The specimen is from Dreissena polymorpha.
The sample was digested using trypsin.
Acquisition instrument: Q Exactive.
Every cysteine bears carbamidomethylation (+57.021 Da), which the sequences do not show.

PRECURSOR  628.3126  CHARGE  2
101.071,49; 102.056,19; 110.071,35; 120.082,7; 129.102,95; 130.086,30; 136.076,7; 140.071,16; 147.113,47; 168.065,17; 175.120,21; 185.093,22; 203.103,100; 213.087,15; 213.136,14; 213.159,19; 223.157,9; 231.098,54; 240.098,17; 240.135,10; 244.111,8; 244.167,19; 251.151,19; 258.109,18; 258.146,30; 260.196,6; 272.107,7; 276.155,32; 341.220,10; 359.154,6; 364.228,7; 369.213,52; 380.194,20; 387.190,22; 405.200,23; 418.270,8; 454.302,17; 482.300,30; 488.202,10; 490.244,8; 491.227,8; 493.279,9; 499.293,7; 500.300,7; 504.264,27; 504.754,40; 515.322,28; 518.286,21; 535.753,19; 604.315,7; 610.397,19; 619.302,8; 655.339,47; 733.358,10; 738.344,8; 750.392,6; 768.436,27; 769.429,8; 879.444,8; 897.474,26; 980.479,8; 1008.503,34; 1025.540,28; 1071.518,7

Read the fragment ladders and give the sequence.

Charge 2+ and m/z 628.3126 put the neutral mass of the precursor at 1254.611 Da.

y fragments, read from the C-terminus, starting with one water and one proton (19.018):
y1 147.113: +128.095 = K
y2 276.155: +129.042 = E
y3 405.200: +129.045 = E
y4 518.286: +113.086 = L/I
y5 655.339: +137.053 = H
y6 768.436: +113.097 = L/I
y7 897.474: +129.038 = E
y8 1025.540: +128.066 = Q
The last y ion falls 230.08 short of MH+, which corresponds to a mass that would fit E + T

b series, N-terminal residue first, counted from a proton (1.007):
b2 231.098: +230.091 = a mass that would fit E + T, or M + V
b3 359.154: +128.056 = Q
b4 488.202: +129.048 = E
b6 738.344: +250.142 = a mass that would fit H + L/I
b8 980.479: +242.135 = a mass that would fit E + L/I, or K + N
Spacing between the final b ion and MH+ minus water: 257.13 = a mass that would fit A + W, or E + K

Sequence with mass gaps: [230.091 Da]QELHLEEK. Leu and Ile weigh the same, so both are written L.

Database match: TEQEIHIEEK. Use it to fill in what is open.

TE weighs 230.090, for the gap of 230.091.
Peptide mass: 1254.609 Da (calculated).

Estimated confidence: confident, 99%
Ions assigned: 147.113 [y1+], 276.155 [y2+], 405.200 [y3+], 518.286 [y4+], 655.339 [y5+], 768.436 [y6+], 897.474 [y7+], 1025.540 [y8+], 231.098 [b2+], 359.154 [b3+], 488.202 [b4+], 738.344 [b6+], 980.479 [b8+], 129.102 [y1-H2O+], 130.086 [y1-NH3+], 258.146 [y2-H2O+], 387.190 [y3-H2O+], 879.444 [y7-H2O+], 1008.503 [y8-NH3+], 504.264 [y8-H2O++], 504.754 [y8-NH3++], 213.087 [b2-H2O+], 203.103 [a2+], 619.302 [parent-H2O++], 223.157 [int(IH-CO)], 240.098 [int(EQ-H2O)], 251.151 [int(IH)], 258.109 [int(EQ)], 380.194 [int(EIH)], 493.279 [int(EIHI)], 101.071 [imm(Q)], 102.056 [imm(E)], 110.071 [imm(H)]